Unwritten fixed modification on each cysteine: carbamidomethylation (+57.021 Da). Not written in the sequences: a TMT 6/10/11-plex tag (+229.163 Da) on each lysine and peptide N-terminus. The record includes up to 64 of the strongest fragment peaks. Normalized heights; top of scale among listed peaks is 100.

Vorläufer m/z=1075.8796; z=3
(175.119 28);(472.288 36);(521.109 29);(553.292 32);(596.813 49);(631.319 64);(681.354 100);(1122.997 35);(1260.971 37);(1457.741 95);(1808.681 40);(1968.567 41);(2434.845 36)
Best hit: ADHQPLTEASYVNIPTIALCNTDSPLR (0.60)
Marked peaks: y1 at 175.119, y4 at 472.288, b3 at 553.292, b9 2+ at 596.813, b10-H2O 2+ at 631.319, b4 at 681.354, y13 at 1457.741

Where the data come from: Organism of origin: Danio rerio. Recorded for this sample: material: liver; time: 21 days exposure. The protease here was trypsin. Measured on Q Exactive.